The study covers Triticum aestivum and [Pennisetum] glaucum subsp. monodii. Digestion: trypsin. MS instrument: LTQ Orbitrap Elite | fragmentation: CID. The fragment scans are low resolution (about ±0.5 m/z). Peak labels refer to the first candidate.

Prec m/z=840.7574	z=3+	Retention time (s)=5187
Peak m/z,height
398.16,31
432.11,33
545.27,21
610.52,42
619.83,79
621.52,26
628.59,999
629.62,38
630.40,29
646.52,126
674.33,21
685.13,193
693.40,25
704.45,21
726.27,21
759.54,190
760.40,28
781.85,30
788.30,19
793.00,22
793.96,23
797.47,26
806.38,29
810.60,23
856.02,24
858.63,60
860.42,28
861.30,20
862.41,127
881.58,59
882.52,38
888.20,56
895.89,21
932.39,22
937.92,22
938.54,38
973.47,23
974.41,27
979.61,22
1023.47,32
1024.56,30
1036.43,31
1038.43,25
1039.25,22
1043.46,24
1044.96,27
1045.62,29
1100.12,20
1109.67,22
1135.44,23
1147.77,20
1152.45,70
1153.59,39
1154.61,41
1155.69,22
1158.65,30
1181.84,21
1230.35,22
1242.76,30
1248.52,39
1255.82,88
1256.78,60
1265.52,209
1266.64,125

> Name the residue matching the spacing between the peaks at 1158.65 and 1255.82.
The gap equals 97.17 and corresponds to proline (P), which has a residue mass of 97.05.

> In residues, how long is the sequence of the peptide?
The peptide is 23 residues long.

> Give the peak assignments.
mz,ion
545.27,y(5)
628.59,y(12)++
646.52,y(6)
685.13,y(13)++
759.54,y(7)
760.40,y(7) isotope
858.63,y(8)
860.42,b(8)
861.30,b(8) isotope
881.58,b(16)++
888.20,y(16)++
1023.47,b(9)
1152.45,b(10)
1153.59,b(10) isotope
1158.65,y(11)
1255.82,y(12)
1256.78,y(12) isotope
1265.52,b(11)
1266.64,b(11) isotope

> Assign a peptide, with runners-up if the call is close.
TSSAVEK(+43.01)NYELPDGQVITIGAER (probable, 90%)

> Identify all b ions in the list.
b8, b9, b10, b11 and b16.